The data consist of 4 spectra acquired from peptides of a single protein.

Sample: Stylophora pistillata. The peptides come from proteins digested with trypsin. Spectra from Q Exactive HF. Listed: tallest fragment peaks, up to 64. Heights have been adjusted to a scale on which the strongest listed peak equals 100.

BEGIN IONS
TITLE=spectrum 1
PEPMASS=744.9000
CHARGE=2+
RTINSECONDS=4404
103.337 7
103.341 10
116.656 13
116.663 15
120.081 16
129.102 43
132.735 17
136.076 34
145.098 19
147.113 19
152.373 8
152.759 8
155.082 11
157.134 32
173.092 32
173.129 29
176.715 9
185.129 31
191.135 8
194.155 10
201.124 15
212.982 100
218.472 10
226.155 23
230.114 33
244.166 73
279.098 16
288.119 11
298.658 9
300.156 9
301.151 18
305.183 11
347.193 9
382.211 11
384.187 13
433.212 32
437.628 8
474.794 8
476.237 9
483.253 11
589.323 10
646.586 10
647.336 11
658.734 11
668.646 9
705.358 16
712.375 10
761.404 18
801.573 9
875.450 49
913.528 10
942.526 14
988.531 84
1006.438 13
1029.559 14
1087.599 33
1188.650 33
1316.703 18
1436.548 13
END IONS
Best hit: TAGATVINTAIEEAK
Confidence: confident
Annotated peaks:
- y1-H2O, 129.102
- a2, 145.098
- y1, 147.113
- b2-H2O, 155.082
- b2, 173.092
- y2-NH3, 201.124
- b3, 230.114
- b4, 301.151
- y3, 347.193
- b5-H2O, 384.187
- y4, 476.237
- b6-H2O, 483.253
- y5, 589.323
- y7, 761.404
- y8, 875.450
- y9, 988.531
- y10, 1087.599
- y11, 1188.650
- y13, 1316.703

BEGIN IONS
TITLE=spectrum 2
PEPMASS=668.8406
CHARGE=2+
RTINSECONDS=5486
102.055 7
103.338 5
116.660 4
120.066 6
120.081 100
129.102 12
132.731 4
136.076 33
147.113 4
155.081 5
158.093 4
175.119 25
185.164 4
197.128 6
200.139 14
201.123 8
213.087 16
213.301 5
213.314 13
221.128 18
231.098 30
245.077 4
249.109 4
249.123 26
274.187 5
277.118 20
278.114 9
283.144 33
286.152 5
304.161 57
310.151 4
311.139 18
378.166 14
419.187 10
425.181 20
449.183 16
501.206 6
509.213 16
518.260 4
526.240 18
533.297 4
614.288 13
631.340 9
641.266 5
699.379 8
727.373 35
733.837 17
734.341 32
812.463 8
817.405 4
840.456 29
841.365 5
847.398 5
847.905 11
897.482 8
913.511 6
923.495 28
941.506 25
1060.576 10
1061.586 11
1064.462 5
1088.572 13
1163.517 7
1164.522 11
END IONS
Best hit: NDRDLILTFET
Confidence: confident
Annotated peaks:
- y1-H2O, 102.055
- y1, 120.066
- imm(F), 120.081
- y2-H2O, 231.098
- y2, 249.109
- y3-H2O, 378.166
- b4, 501.206
- b5, 614.288
- a6, 699.379
- b6, 727.373
- a7, 812.463
- b7, 840.456
- a8, 913.511
- b8-H2O, 923.495
- b8, 941.506
- a9, 1060.576
- a9 iso1, 1061.586
- b9, 1088.572

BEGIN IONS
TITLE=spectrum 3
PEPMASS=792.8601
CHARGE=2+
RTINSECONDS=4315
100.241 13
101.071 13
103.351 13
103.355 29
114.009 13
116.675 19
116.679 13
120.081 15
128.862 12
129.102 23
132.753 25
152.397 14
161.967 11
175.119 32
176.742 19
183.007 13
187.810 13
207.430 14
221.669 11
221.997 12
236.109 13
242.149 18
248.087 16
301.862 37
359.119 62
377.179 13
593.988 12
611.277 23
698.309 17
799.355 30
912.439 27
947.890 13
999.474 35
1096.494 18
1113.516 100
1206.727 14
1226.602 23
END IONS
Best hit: DDQINSLTSSFSDR
Confidence: confident
Annotated peaks:
- imm(Q), 101.071
- imm(F), 120.081
- y1, 175.119
- int. QI, 242.149
- b3, 359.119
- y3, 377.179
- y5, 611.277
- y6, 698.309
- y7, 799.355
- y8, 912.439
- y9, 999.474
- y10-NH3, 1096.494
- y10, 1113.516
- y11, 1226.602

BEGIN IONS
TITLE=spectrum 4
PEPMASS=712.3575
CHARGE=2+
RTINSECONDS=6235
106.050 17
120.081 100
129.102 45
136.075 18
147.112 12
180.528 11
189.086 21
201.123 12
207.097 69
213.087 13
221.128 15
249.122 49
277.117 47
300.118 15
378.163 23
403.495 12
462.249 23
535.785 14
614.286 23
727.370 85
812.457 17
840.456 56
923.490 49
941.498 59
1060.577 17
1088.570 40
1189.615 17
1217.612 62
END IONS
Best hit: NDRDLILTFETS
Confidence: confident
Annotated peaks:
- y1, 106.050
- imm(F), 120.081
- y2-H2O, 189.086
- y2, 207.097
- int. TF-CO, 221.128
- int. TF, 249.122
- int. FE, 277.117
- int. TFE, 378.163
- b8-H2O++, 462.249
- b9-H2O++, 535.785
- b5, 614.286
- b6, 727.370
- a7, 812.457
- b7, 840.456
- b8, 941.498
- a9, 1060.577
- b9, 1088.570
- a10, 1189.615
- b10, 1217.612

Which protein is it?
Matrilin-3 (MATN3, A0A2B4SV97).

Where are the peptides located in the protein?
DDQINSLTSSFSDR (77-90), TAGATVINTAIEEAK (108-122), NDRDLILTFET (192-202), NDRDLILTFETS (192-203).

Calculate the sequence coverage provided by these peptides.
Coverage 15% (41/273 residues).